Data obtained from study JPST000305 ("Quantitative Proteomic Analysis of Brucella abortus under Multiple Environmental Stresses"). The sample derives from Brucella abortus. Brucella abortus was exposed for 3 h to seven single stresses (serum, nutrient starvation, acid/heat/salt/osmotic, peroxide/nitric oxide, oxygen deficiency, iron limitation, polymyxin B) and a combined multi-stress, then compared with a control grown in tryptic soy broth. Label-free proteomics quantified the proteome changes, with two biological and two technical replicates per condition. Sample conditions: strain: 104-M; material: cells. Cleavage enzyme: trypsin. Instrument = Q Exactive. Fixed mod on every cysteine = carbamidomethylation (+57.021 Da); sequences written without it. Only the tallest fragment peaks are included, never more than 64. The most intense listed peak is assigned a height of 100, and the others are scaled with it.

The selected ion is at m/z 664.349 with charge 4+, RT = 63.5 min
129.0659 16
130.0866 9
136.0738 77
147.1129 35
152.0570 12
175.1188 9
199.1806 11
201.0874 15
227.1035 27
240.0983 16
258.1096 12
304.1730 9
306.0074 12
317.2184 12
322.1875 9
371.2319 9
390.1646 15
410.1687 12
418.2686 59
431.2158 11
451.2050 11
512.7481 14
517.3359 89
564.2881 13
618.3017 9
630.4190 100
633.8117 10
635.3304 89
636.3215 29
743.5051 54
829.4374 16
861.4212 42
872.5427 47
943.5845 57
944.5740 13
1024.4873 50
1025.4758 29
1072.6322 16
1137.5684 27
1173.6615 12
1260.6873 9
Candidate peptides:
#1 AIHQNAPEYIEQSTEAEILVTGIK (0.99)
Modified residues: none | Share of listed intensity explained: 85% | Bond coverage: 17 of 23 | Source protein: ATP synthase subunit beta (atpD, Q57B88) | Protein's organism: Brucella abortus | Order not shown by the fragments: A1-H3, Q4-N5, P7-E8, Q12-S13, G22-I23
Annotation: 147.1129 (y1), 317.2184 (y3), 418.2686 (y4), 517.3359 (y5), 630.4190 (y6), 743.5051 (y7), 872.5427 (y8), 943.5845 (y9), 1072.6322 (y10), 1173.6615 (y11), 322.1875 (b3), 564.2881 (b5), 635.3304 (b6), 861.4212 (b8), 431.2158 (b8^2), 1024.4873 (b9), 512.7481 (b9^2), 1137.5684 (b10), 633.8117 (b11^2), 130.0866 (y1-17), 304.1730 (b3-18), 618.3017 (b6-17), 201.0874 (internal EA), 227.1035 (internal PE), 240.0983 (internal EQ-18), 258.1096 (internal EQ), 371.2319 (internal LVTG), 390.1646 (internal PEY), 451.2050 (internal HQNA), 136.0738 (Imm-Y)